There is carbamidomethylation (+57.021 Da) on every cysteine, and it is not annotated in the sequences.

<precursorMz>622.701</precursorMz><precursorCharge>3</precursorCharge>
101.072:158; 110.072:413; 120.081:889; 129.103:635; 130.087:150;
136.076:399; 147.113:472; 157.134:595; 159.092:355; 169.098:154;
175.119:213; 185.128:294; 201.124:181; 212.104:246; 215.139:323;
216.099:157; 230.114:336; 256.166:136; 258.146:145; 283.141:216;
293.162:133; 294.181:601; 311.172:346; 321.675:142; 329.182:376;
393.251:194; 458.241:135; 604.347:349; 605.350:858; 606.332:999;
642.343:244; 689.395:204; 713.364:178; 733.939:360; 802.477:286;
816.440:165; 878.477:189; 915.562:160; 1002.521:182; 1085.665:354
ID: ALTNPANVGLLLSEGIKR
Confidence in the match: very likely, 90%
Chemical formula: C82H144N24O25 | Calculated mass: 1865.0734 Da | Intensity explained: 19% | Source protein: Very long-chain specific acyl-CoA dehydrogenase, mitochondrial (LOC116295518, A0A6P8HV19) | Position in protein: 472-489 | Observed mass: 1865.081 Da | Order not fixed by the main ion series: A1-L2, T3-N4, P5-V8, G9-L10, S13-K17
Fragment ions:
mz,ion
157.134,a2
175.119,y1
185.128,b2
689.395,y6
733.939,y14++
802.477,y7
915.562,y8
1085.665,y10

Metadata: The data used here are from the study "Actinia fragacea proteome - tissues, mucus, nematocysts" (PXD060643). Sample: Actinia fragacea. Experimental condition: extract: SDT buffer protein extract, trypsin digest. The proteins were cleaved with trypsin. Spectra were recorded on Q Exactive HF using HCD fragmentation.